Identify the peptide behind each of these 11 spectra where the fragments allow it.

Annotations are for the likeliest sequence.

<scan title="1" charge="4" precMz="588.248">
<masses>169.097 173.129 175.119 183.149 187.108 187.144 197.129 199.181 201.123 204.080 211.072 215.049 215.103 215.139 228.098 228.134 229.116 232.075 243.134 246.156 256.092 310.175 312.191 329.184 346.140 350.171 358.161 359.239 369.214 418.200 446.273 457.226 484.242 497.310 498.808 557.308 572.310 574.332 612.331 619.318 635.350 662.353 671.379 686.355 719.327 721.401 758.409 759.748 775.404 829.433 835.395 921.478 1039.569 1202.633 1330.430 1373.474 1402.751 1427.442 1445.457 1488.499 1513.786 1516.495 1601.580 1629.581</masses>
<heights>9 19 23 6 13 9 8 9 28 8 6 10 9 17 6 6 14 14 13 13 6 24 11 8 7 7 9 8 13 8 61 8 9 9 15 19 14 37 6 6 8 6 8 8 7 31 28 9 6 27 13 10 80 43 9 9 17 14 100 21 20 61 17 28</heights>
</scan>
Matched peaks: 175.119 is y1 +R, 246.156 is y2 +A, 359.239 is y3 +L, 446.273 is y4 +S, 574.332 is y5 +Q, 721.401 is y6 +F, 1330.430 is b12, 1445.457 is b13 +D, 1516.495 is b14 +A, 1629.581 is b15 +I, 557.308 is y5-NH3, 228.098 is b3-H2O, 1427.442 is b13-H2O, 1488.499 is a14, 1601.580 is a15, 329.184 is int QSL
Peptide matches:
* SGTAHEYSSC(cam)PDDAIFQSLAR, carrying a calcium ion in place of two protons (+37.947 Da) at an undetermined site 40%
* something unlisted 60%

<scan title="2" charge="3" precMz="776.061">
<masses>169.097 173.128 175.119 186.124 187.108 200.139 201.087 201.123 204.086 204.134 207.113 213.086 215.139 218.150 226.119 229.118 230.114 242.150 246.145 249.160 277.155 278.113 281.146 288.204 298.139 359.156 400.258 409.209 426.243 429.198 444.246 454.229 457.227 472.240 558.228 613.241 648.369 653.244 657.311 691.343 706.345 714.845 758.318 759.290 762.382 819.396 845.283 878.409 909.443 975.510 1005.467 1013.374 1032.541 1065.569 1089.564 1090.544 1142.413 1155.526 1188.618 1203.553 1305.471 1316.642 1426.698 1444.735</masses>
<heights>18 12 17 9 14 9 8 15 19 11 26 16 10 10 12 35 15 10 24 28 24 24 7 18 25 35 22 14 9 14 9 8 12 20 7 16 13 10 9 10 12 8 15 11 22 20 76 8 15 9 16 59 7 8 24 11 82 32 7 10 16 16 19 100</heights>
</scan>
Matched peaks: 218.150 is y2 +AK, 975.510 is y9, 1089.564 is y10 +N, 1188.618 is y11 +V, 691.343 is b6, 762.382 is b7 +A, 909.443 is b8 +F, 1090.544 is b20²⁺, 200.139 is y2-H2O, 201.123 is y2-NH3
Peptide matches:
* KTC(cam)TTVAFTQVNSEDK(cam)GALAK 15%
* KTC(cam)TTVAFTQVNSE(cam)DKGALAK 15%
* KTC(cam)TTVAFTQVNSED(cam)KGALAK 10%
* something unlisted 60%
The peaks do not settle the modification site.

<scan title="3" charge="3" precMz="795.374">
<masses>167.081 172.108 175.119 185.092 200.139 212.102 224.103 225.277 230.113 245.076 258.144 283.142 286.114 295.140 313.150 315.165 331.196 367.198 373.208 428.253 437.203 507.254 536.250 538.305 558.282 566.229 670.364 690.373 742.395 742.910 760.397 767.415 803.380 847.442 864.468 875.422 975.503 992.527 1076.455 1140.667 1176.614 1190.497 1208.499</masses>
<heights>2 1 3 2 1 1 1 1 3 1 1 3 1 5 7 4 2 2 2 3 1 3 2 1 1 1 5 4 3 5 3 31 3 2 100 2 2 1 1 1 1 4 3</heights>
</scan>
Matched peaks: 175.119 is y1 +R, 670.364 is y8, 767.415 is y9 +P, 864.468 is y10 +P, 992.527 is y11 +Q, 1176.614 is y13 +PS, 286.114 is b4, 1208.499 is b18, 847.442 is y10-NH3, 975.503 is y11-NH3, 1076.455 is b16-H2O, 1190.497 is b18-H2O, 167.081 is int PS-H2O, 185.092 is int PS, 212.102 is int GGP, 295.140 is int PSQ-H2O, 313.150 is int PSQ, 507.254 is int PSQPP
Peptide matches:
* (cam)-GGGGPGGGGPGGGGASGGPSQPPGGGGPGIR 35%
* something unlisted 65%

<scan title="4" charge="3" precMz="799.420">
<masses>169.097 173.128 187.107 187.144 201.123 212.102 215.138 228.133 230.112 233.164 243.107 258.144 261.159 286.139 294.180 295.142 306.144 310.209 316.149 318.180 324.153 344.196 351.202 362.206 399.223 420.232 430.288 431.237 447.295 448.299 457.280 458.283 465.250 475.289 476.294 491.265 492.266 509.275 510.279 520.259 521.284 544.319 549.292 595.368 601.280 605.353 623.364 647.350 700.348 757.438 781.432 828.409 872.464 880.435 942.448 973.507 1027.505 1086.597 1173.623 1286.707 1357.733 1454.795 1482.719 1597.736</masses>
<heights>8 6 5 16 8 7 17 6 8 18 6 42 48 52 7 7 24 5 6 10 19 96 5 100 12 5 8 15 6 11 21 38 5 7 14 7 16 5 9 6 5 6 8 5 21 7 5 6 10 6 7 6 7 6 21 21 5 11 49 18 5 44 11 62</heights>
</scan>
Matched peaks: 294.180 is y2 +FK, 431.237 is y3 +H, 544.319 is y4 +L, 757.438 is y6 +NV, 872.464 is y7 +D, 973.507 is y8 +T, 1086.597 is y9 +I, 1173.623 is y10 +S, 1286.707 is y11 +I, 1357.733 is y12 +A, 1454.795 is y13 +P, 286.139 is b2 +(cam)-VE, 399.223 is b3 +L, 601.280 is b5 +SD, 700.348 is b6 +V, 828.409 is b7 +Q, 942.448 is b8 +N, 258.144 is a2, 316.149 is int LSD
Peptide matches:
* (cam)-VELSDVQNPAISITDNVLHFK 70%
* something unlisted 30%

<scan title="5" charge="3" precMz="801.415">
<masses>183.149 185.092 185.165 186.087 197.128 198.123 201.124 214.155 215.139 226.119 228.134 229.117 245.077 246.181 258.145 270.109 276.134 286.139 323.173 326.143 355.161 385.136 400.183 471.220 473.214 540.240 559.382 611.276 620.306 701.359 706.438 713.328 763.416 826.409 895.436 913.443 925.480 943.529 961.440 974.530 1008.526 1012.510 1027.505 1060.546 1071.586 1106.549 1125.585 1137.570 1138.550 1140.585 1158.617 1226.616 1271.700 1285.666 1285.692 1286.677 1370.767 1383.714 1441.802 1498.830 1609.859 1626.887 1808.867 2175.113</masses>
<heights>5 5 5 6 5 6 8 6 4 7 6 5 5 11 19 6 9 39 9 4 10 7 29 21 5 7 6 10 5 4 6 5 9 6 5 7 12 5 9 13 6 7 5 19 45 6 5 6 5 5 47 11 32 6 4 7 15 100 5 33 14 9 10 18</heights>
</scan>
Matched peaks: 246.181 is y2 +VK, 559.382 is y5 +SLL, 974.530 is y8 +HYD, 1071.586 is y9 +P, 1158.617 is y10 +S, 1271.700 is y11 +I, 1370.767 is y12 +V, 1441.802 is y13 +A, 1498.830 is y14 +G, 1626.887 is y15 +Q, 286.139 is b2 +(cam)-LD, 400.183 is b3 +N, 471.220 is b4 +A, 961.440 is b9, 1609.859 is y15-NH3, 540.240 is b5-H2O, 611.276 is b6-H2O, 1226.616 is b12-H2O, 258.145 is a2, 185.092 is int SP, 186.087 is int NA, 201.124 is int IS, 228.134 is int GAV, 276.134 is int FQ, 713.328 is int PHYDSL
Peptide matches:
* (cam)-LDNASAFQGAVISPHYDSLLVK 70%
* something unlisted 30%

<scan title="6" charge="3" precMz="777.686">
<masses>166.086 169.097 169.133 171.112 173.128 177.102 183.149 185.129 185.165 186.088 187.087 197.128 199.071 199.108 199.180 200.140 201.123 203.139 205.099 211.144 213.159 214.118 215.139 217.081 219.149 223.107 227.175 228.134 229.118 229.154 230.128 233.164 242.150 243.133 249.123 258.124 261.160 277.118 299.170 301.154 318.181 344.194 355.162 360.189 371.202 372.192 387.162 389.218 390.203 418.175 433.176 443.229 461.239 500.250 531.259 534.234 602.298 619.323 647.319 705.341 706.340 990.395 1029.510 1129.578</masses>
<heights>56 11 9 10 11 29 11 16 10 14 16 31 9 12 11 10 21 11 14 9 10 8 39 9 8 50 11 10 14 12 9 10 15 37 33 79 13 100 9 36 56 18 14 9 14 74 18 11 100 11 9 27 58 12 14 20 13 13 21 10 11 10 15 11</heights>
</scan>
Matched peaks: 166.086 is y1 +F, 223.107 is y2 +G, 433.176 is b4, 990.395 is b9, 205.099 is a2
Peptide matches:
* MTEAQEDGQSTSELIGQFGVGF 60%
* something unlisted 40%

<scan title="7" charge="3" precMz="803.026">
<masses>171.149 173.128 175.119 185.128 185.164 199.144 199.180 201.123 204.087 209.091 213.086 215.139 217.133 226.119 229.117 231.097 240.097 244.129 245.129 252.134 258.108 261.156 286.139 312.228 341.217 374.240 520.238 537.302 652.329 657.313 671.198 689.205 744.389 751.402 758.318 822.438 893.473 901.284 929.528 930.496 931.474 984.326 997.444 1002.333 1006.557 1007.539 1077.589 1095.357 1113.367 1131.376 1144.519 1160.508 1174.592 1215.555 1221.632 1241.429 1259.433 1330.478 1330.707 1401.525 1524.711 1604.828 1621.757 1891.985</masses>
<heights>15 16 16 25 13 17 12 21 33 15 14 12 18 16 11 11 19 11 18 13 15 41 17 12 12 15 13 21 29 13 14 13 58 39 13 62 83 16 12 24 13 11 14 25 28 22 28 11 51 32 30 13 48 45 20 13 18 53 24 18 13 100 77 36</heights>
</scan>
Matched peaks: no ion series assigned
Peptide matches: no confident match

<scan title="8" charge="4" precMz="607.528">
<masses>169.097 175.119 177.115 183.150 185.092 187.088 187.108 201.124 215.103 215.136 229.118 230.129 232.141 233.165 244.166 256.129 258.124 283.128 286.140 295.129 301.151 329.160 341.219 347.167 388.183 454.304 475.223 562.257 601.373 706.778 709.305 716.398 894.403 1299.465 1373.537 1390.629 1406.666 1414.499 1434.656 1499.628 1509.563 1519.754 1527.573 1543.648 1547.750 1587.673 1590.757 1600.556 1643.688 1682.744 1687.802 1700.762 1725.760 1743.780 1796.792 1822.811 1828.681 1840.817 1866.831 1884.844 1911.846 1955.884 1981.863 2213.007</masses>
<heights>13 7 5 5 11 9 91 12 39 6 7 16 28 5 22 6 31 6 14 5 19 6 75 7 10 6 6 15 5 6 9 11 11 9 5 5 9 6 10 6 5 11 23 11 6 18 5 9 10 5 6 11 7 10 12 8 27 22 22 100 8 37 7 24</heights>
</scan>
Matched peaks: no ion series assigned
Peptide matches: not identified

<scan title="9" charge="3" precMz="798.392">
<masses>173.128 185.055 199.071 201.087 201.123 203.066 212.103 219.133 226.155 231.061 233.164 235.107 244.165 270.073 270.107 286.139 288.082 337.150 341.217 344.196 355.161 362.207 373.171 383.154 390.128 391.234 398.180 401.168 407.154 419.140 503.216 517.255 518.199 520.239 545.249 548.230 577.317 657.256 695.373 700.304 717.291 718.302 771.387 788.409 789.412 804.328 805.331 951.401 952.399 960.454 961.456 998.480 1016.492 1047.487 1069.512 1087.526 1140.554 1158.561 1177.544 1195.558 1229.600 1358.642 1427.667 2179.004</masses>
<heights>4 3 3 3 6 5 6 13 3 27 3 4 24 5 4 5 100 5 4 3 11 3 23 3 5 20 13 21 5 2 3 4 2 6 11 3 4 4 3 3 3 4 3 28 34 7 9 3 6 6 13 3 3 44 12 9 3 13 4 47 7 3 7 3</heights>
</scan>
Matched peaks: 219.133 is y2 +TV, 1016.492 is b11, 1087.526 is b12 +A, 1158.561 is b13 +A, 1229.600 is b14 +A, 1358.642 is b15 +E, 201.123 is y2-H2O, 695.373 is b8-H2O, 998.480 is b11-H2O, 1069.512 is b12-H2O, 1140.554 is b13-H2O, 1427.667 is b16-H2O
Peptide matches:
* TGPAATTLSDTAAAESLVDSSEVTV 90%
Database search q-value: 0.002
From protein: Protein disulfide-isomerase (P4hb, P09103)

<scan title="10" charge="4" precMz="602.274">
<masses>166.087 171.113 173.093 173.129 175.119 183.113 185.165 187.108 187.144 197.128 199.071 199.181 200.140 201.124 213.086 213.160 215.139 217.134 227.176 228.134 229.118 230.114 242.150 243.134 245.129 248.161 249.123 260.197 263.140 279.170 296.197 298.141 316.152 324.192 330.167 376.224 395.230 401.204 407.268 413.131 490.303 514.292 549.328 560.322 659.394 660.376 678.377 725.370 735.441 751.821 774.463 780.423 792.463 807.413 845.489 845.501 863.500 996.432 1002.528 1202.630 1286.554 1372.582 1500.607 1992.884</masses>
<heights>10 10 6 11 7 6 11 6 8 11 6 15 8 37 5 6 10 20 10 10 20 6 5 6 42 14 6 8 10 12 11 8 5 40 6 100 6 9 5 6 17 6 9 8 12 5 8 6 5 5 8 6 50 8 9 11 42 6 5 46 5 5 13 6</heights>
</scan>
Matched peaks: 248.161 is y2 +TK, 549.328 is y5 +STL, 678.377 is y6 +E, 807.413 is y7 +E, 996.432 is y17²⁺, 229.118 is b2 +VE, 316.152 is b3 +S, 1286.554 is b11, 298.141 is b3-H2O, 201.124 is a2
Peptide matches:
* VESVFETLVEDSPEEESTLTK and a calcium ion in place of two protons (+37.947 Da), position not fixed by the fragments 40%
* something unlisted 60%

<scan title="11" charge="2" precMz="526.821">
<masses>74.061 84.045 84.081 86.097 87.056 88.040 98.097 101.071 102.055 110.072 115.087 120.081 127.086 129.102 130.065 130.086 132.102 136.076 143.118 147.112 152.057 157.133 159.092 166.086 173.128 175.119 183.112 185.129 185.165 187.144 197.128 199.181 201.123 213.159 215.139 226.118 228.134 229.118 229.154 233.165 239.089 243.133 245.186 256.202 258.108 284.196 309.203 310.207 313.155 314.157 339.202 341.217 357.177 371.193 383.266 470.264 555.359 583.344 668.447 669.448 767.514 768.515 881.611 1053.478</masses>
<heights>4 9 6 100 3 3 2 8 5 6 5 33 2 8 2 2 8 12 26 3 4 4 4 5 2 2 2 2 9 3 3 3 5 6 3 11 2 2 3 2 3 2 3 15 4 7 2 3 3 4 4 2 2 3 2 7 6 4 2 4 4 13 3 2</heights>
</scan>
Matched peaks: 132.102 is y1 +I, 245.186 is y2 +L, 185.129 is b2 +IA, 371.193 is b4 +EG, 470.264 is b5 +V, 157.133 is a2, 258.108 is int AEG, 339.202 is int PQL, 357.177 is int AEGV, 84.045 is E-H2O immonium, 86.097 is L/I immonium, 101.071 is Q immonium, 102.055 is E immonium
Peptide matches:
* IAEGVPQLLI 60%
* something unlisted 40%

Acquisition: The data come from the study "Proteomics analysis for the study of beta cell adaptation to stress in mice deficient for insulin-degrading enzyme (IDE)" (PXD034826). In terms of species, the sample is from Mus musculus. The study asks how deficiency of insulin-degrading enzyme (IDE) affects protein homeostasis and the unfolded protein response in pancreatic beta cells. Islets from three IDE knockout and three wild-type non-obese diabetic (NOD) mice were compared by label-free proteomics, each sample injected three times. Proteins were proteolysed with trypsin. Acquisition was done on timsTOF. The peak lists were processed by MaxQuant, which moves fragments of known charge to their 1+ m/z.